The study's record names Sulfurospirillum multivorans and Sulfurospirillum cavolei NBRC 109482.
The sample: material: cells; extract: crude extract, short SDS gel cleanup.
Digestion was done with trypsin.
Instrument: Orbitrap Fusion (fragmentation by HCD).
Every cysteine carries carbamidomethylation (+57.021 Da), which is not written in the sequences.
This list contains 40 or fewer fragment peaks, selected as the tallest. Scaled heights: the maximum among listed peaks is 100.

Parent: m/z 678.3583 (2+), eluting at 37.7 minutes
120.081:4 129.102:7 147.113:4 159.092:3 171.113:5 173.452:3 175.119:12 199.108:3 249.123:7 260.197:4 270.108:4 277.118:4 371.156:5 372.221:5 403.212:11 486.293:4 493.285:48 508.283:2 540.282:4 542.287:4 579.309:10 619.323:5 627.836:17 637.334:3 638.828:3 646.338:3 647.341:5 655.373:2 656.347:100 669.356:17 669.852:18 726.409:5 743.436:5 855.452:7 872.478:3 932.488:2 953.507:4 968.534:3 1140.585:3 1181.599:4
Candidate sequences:
* TPGDIEAIRPMR - 99%
Calculated mass: 1354.7027 Da
Precursor mass error: -0.5 ppm
Explained intensity: 55%
Taxon: Sulfurospirillum multivorans
Identified fragments: 175.119 y1 | 403.212 y3 | 743.436 y6 | 372.221 y6²⁺ | 872.478 y7 | 493.285 y8²⁺ | 579.309 y10²⁺ | 627.836 y11²⁺ | 199.108 b2 | 371.156 b4 | 953.507 b9 | 1181.599 b11 | 542.287 y4-NH3 | 655.373 y5-NH3 | 726.409 y6-NH3 | 855.452 y7-NH3 | 968.534 y8-NH3 | 1140.585 y10-NH3 | 619.323 y11-NH3²⁺ | 171.113 a2 | 669.356 parent-H2O²⁺ | 669.852 parent-NH3²⁺ | 270.108 internal PGD